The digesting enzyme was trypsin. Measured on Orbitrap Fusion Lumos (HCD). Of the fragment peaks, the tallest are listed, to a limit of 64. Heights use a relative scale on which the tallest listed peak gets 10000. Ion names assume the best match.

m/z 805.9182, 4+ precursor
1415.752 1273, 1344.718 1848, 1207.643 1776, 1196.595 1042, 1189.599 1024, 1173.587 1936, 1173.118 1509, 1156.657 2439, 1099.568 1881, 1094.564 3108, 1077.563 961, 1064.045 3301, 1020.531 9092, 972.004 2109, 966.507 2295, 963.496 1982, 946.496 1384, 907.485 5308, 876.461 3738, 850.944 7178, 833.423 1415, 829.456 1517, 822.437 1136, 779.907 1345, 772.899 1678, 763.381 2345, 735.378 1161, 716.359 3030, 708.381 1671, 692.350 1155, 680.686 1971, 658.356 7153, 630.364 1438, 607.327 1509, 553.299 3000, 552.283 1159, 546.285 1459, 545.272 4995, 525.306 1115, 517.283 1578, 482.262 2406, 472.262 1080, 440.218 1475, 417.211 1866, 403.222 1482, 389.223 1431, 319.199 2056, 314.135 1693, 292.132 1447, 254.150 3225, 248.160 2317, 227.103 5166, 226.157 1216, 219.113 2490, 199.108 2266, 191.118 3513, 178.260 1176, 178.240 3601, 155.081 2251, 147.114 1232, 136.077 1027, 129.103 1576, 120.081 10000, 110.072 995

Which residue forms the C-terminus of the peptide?
Lysine [K].

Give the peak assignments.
{"147.114": "y1", "248.160": "y2", "319.199": "y3", "482.262": "y4", "553.299": "y5", "716.359": "y6", "829.456": "y7", "966.507": "y8", "1207.643": "y10", "403.222": "y10+++", "1344.718": "y11", "1415.752": "y12", "708.381": "y12++", "772.899": "y13++", "822.437": "y14++", "850.944": "y15++", "907.485": "y16++", "972.004": "y17++", "1020.531": "y18++", "680.686": "y18+++", "1099.568": "y20++", "1173.118": "y21++", "219.113": "b2", "472.262": "b5", "692.350": "b7", "763.381": "b8", "876.461": "b9", "1094.564": "b11", "1064.045": "b21++", "1196.595": "b23++", "129.103": "y1-H2O", "963.496": "y17-NH3++", "191.118": "a2", "155.081": "int PG", "199.108": "int PE-CO", "227.103": "int PE", "254.150": "int PGV", "292.132": "int YGA", "314.135": "int SPE", "545.272": "int PGVYGA", "110.072": "imm. H", "120.081": "imm. F", "136.077": "imm. Y"}

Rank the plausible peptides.
1. FAPGVYGAIFASPEIGVEAHIQHLYAYATK [confident]

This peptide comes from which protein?
Copper amine oxidase-like protein (Moth_1790, Q2RHJ8), residues 344 to 373; it is shared, with other genes numbering 2.

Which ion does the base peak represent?
m/z 120.081 corresponds to imm. F, i.e. the immonium ion of phenylalanine.